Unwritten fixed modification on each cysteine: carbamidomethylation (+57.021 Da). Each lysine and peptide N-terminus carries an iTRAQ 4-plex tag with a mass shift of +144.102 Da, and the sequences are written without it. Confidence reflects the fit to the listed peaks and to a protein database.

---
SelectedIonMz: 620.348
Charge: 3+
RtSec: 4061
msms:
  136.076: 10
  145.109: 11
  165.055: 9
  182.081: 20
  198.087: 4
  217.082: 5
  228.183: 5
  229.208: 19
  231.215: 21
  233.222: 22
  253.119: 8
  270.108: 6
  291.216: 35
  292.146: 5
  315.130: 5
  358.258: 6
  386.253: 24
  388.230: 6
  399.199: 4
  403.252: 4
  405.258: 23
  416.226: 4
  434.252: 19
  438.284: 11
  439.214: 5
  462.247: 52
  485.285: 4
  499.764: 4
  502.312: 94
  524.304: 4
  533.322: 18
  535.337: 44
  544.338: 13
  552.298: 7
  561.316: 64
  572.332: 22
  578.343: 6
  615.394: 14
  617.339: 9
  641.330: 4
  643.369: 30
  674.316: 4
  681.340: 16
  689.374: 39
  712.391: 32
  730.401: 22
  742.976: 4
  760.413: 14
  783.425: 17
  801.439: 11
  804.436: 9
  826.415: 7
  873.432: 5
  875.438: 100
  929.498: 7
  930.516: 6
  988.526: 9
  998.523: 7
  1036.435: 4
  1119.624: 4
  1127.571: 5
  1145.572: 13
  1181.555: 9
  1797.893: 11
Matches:
* LGAWASAQSEVIPNK (0.99)
Modifications: only the fixed ones
Molecular formula: C78[13C]6H135N21[15N]2O24
Cleavages seen: 11 of 14
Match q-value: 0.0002
Organism: Neisseria gonorrhoeae
Neutral mass: 1858.022 Da
Interpreted peaks:
291.216: y(1)
405.258: y(2)
502.312: y(3)
615.394: y(4)
386.253: b(3)
572.332: b(4)
643.369: b(5)
730.401: b(6)
801.439: b(7)
929.498: b(8)
1145.572: b(10)
388.230: y(2)-NH3
485.285: y(3)-NH3
712.391: b(6)-H2O
783.425: b(7)-H2O
998.523: b(9)-H2O
1127.571: b(10)-H2O
358.258: a(3)
544.338: a(4)
145.109: tag ion

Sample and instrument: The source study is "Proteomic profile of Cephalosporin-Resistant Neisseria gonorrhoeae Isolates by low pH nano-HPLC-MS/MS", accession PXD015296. The sample material stems from Neisseria gonorrhoeae. Sample conditions: material: cells; medium: GC agar; time: 20 h growth; extract: whole-cell lysate, tryptic peptides; itraq channels: reference strain ATCC 49226 (114) and three cephalosporin-resistant clinical isolates (115, 116, 117). The digest was prepared with trypsin. These spectra were measured on Q Exactive.